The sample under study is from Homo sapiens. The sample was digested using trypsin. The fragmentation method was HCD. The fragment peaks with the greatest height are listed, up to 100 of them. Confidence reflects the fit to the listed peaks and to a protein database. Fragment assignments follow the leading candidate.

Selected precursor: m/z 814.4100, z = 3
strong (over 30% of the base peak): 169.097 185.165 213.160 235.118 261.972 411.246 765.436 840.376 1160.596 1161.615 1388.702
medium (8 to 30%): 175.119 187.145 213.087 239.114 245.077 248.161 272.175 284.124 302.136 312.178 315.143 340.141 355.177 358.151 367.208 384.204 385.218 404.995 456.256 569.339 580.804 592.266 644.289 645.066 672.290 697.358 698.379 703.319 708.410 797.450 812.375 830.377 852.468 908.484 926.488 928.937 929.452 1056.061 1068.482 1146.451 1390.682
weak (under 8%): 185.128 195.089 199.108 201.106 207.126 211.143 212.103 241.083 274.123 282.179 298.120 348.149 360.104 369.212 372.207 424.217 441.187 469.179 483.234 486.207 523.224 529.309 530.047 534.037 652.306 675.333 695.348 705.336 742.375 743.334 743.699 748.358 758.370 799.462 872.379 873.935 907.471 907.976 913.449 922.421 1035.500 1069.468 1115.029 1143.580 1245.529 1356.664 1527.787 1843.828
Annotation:
185.165 → a2
213.160 → b2
248.161 → y2
282.179 → int. LPA
355.177 → int. PAW
358.151 → int. GYH
367.208 → y3-H2O
385.218 → y3
456.256 → y4
569.339 → y5
580.804 → y10 2+
698.379 → y6
758.370 → b13 2+
797.450 → y7
908.484 → y8-H2O
926.488 → y8
928.937 → y16-H2O 2+
1035.500 → b9-H2O
1115.029 → y19 2+
1143.580 → y10-NH3
1160.596 → y10
1388.702 → y12
Matches:
1. VLPAWQ(deam)GYHPMPHEVEIAHTK	favoured
2. VLPAWQGYHPMPHEVEIAHTK picked at isotope +1	outside chance
Protein: CBP80/20-dependent translation initiation factor (CTIF, O43310); Location: 164-184